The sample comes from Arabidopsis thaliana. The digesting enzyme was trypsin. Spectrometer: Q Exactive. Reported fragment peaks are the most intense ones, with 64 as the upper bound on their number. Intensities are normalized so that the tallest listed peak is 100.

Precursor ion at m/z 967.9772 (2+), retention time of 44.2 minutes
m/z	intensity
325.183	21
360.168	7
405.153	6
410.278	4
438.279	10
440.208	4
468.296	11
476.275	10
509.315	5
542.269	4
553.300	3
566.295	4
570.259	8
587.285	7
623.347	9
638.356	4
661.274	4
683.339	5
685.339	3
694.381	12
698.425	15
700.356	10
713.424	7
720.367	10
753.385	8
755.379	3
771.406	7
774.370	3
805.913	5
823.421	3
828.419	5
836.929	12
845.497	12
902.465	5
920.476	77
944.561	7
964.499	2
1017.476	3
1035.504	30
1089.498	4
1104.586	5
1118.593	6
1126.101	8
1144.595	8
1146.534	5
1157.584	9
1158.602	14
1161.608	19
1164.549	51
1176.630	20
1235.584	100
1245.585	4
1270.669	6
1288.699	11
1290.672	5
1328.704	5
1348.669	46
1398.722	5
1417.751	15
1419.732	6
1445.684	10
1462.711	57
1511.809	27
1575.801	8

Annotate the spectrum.
1235.584 y11, 920.476 y8, 1462.711 y13, 1164.549 y10, 1348.669 y12, 1035.504 y9, 694.381 y6, 836.929 y15²⁺, 476.275 y4, 1445.684 y13-NH3, 623.347 y5, 1575.801 y14, 570.259 b5-NH3, 587.285 b5, 771.406 b7, 828.419 y15-NH3²⁺, 902.465 y8-H2O, 1146.534 y10-H2O, 683.339 b6-NH3, 638.356 PLNLAE internal, 823.421 y7

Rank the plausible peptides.
FDPLNLAEDPEAFSELK - 0.99